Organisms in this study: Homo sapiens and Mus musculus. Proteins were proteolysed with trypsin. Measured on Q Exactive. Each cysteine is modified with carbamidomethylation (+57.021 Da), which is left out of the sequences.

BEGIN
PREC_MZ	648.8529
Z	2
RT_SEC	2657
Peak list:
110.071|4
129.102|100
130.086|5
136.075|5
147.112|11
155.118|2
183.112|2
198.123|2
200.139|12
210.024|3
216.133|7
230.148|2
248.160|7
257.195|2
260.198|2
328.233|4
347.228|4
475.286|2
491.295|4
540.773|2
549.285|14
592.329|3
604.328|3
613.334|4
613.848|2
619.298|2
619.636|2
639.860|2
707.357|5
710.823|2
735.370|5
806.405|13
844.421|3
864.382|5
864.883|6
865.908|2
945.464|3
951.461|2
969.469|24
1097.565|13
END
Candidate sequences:
1. AKKYAMEQSIK (prob. 99%)
Modifications: none
Calculated mass: 1295.6908 Da
Intensity explained: 79%
Bond coverage: 10 of 10
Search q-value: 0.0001
Measured neutral mass: 1295.691 Da
Peak identities:
y1-H2O 129.10
y1-NH3 130.09
immonium Y 136.08
y1 147.11
b2-NH3 183.11
b2 200.14
int KK 257.20
y2 260.20
b3 328.23
y3 347.23
y4 475.29
b4 491.30
y9-NH3 2+ 540.77
y9 2+ 549.29
y5 604.33
y10 2+ 613.33
y6 735.37
y7 806.41
y8-H2O 951.46
y8 969.47
y9 1097.57